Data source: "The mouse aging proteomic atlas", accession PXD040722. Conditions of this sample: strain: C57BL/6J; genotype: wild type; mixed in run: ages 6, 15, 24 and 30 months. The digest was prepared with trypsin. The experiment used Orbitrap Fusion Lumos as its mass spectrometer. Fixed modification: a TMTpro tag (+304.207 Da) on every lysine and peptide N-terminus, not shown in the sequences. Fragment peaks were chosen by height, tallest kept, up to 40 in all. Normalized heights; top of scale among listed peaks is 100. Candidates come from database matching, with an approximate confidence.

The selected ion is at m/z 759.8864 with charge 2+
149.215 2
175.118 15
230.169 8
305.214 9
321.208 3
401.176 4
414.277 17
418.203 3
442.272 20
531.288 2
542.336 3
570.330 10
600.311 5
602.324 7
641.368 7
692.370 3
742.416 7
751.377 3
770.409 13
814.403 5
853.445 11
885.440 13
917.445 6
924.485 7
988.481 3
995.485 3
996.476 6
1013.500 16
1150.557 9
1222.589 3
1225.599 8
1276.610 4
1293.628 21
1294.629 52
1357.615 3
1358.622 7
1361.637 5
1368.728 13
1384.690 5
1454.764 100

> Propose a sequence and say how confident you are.
HQAEM(+15.99)ALNER (prob. 0.99)

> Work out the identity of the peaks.
y1 (175.118), whole tag (305.214), y3-NH3 (401.176), a1 (414.277), y3 (418.203), b1 (442.272), y4 (531.288), a2 (542.336), b2 (570.330), y5 (602.324), b3 (641.368), a4 (742.416), p-NH3 2+ (751.377), b4 (770.409), y7-CH4SO (814.403), b5-CH4SO (853.445), y8-CH4SO (885.440), b5 (917.445), b6-CH4SO (924.485), b6 (988.481), y9-CH4SO (1013.500)

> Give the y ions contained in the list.
y1, y3, y4 and y5.

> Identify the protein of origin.
SH2/SH3 adapter protein Nck1 (Nck1, Q99M51), residues 290 to 299; the same sequence is also encoded elsewhere (other genes: 1).

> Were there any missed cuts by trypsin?
No missed sites.